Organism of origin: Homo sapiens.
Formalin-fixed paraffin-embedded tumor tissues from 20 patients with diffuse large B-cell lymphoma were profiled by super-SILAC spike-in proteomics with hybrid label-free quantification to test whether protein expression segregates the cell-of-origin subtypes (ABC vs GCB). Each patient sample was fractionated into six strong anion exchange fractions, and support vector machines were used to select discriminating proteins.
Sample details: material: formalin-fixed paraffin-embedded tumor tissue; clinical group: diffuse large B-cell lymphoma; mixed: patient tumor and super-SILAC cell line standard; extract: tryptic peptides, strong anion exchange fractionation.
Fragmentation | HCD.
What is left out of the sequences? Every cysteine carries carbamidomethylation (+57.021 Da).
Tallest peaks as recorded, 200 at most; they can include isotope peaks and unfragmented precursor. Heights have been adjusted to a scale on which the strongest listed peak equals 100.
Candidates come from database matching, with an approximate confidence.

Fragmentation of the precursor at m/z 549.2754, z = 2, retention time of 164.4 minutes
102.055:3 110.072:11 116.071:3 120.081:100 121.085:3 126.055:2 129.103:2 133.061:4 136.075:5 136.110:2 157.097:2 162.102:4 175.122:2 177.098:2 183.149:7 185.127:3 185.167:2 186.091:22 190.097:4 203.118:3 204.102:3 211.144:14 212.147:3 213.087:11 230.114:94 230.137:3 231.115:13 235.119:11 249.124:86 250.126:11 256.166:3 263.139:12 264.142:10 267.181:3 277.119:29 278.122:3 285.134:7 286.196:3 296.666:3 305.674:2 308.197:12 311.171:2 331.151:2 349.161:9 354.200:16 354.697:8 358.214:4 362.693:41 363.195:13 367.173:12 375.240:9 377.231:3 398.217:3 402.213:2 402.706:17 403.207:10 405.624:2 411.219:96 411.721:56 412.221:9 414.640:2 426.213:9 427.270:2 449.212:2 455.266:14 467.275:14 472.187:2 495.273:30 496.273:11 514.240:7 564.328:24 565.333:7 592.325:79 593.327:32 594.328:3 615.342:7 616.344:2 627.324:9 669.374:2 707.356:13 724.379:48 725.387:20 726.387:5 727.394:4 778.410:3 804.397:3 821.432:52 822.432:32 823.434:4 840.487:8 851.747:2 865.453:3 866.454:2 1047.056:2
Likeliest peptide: FEPPLFHPN
Assignment confidence: almost certain, 99%
Modifications: none | Error: +1.9 ppm | Share of listed intensity explained: 81% | Taxon: Homo sapiens | Precursor neutral mass: 1096.536 Da | Residues the ladder does not order: F1-E2
Marked peaks:
* 133.061 = y1 +N
* 230.114 = y2 +P
* 367.173 = y3 +H
* 514.240 = y4 +F
* 627.324 = y5 +L
* 724.379 = y6 +P
* 362.693 = y6++
* 821.432 = y7 +P
* 411.219 = y7++
* 277.119 = b2 +FE
* 213.087 = y2-NH3
* 349.161 = y3-H2O
* 707.356 = y6-NH3
* 804.397 = y7-NH3
* 402.706 = y7-NH3++
* 249.124 = a2
* 183.149 = internal PL-CO
* 211.144 = internal PL
* 235.119 = internal HP
* 285.134 = internal FH
* 308.197 = internal PPL
* 358.214 = internal PLF
* 398.217 = internal LFH
* 455.266 = internal PPLF
* 495.273 = internal PLFH
* 592.325 = internal PPLFH
* 102.055 = imm(E)
* 110.072 = imm(H)
* 120.081 = imm(F)
* 121.085 = imm(F) 13C
* 212.147 = internal PL 13C
* 231.115 = y2 13C
* 250.126 = a2 13C
* 278.122 = b2 13C
* 363.195 = y6++ 13C
* 403.207 = y7-NH3++ 13C
* 411.721 = y7++ 13C
* 412.221 = y7++ 13C2
* 496.273 = internal PLFH 13C
* 593.327 = internal PPLFH 13C
* 594.328 = internal PPLFH 13C2
* 725.387 = y6 13C
* 726.387 = y6 13C2
* 727.394 = y6 13C3
* 822.432 = y7 13C
* 823.434 = y7 13C2